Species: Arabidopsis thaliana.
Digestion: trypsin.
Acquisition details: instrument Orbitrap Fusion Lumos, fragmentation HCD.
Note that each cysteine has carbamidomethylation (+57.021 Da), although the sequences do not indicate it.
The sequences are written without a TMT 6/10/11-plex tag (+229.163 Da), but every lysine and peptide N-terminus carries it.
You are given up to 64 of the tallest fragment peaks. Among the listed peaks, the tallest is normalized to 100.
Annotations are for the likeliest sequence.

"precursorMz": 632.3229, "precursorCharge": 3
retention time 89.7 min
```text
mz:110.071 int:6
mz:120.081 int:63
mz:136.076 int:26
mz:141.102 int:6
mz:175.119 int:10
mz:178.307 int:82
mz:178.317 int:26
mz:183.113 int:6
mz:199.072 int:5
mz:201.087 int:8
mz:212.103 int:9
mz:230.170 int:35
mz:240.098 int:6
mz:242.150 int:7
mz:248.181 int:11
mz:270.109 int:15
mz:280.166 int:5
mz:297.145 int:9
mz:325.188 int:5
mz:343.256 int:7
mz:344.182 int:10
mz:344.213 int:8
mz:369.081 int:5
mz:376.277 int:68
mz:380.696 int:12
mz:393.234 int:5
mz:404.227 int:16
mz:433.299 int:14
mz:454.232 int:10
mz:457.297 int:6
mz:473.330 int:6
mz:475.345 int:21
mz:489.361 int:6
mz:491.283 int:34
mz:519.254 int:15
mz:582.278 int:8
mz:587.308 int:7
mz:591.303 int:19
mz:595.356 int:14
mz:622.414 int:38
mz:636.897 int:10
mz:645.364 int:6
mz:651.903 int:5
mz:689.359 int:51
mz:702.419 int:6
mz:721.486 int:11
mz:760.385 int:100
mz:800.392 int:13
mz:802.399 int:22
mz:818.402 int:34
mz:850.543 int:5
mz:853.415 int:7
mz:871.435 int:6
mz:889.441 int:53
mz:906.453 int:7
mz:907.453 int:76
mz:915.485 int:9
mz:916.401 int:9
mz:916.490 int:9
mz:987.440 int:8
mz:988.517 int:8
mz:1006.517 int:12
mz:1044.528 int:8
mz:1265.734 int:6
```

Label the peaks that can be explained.
175.119 y1 +R; 404.227 y3 +QT; 519.254 y4 +D; 689.359 y6 +GL; 818.402 y7 +E; 889.441 y8 +A; 988.517 y9 +V; 344.213 b1 +N; 491.283 b2 +F; 645.364 b4 +PG; 760.385 b5 +D; 907.453 b6 +F; 1006.517 b7 +V; 800.392 y7-H2O; 871.435 y8-H2O; 201.087 int(AE); 270.109 int(PGD); 120.081 F immonium; 230.170 tag ion

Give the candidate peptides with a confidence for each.
NFPGDFVAEGLDQTR [0.99]
Probably mixed in: ETMPNIQQVFVK (3+), giving 376.277 y1; 475.345 y2; 591.303 b3; 622.414 y3; 721.486 y4; 802.399 b5; 915.485 b6